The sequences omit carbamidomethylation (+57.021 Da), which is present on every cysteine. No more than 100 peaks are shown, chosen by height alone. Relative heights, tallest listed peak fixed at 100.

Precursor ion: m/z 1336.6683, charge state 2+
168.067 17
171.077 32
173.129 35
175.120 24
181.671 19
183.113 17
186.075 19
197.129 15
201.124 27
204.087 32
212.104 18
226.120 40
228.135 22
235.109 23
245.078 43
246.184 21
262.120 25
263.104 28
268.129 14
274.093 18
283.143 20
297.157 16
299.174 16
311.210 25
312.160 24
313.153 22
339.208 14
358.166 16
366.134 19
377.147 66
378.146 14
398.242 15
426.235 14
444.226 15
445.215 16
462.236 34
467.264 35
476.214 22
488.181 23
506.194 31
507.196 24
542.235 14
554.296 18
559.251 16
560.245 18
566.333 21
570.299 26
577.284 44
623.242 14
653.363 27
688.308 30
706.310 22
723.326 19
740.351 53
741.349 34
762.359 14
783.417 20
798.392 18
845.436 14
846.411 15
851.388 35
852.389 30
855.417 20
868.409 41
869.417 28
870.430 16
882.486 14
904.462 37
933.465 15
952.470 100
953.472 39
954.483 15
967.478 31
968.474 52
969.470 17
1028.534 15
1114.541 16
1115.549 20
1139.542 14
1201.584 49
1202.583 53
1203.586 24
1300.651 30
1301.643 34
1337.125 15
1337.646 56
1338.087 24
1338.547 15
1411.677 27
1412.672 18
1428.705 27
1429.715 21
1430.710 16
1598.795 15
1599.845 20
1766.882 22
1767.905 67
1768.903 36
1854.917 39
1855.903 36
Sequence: TVGGFDEISPAGIQVSFVQYSDEVK (very high, 99%)
Elemental formula: C120H182N28O41
Precursor mass error: +7.6 ppm
Intensity explained: 45%
Explained peaks:
173.129	a2
183.113	b2-H2O
201.124	b2
226.120	internal PAG
246.184	y2
262.120	internal GGF
297.157	b4-H2O
299.174	internal GIQ
313.153	internal SPAG
358.166	internal DEI
366.134	internal YSD
377.147	internal GGFD
398.242	internal GIQV
444.226	b5-H2O
462.236	b5
467.264	internal PAGIQ
559.251	b6-H2O
566.333	internal PAGIQV
577.284	y5
688.308	b7-H2O
706.310	b7
723.326	y6-NH3
740.351	y6
741.349	y6 13C
851.388	y7-NH3
852.389	y7-NH3 13C
868.409	y7
869.417	y7 13C
967.478	y8
1114.541	y9
1115.549	y9 13C
1201.584	y10
1202.583	y10 13C
1203.586	y10 13C2
1300.651	y11
1411.677	y12-NH3
1412.672	y12-NH3 13C
1428.705	y12
1429.715	y12 13C
1430.710	y12 13C2
1598.795	y14
1766.882	y16

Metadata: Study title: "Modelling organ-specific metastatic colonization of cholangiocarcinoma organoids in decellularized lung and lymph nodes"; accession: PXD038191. Organism of origin: Homo sapiens. Recorded for this sample: material: decellularized lung tissue. Cleaved with trypsin. The fragmentation method was HCD, and the measurements were made on Orbitrap Fusion Lumos.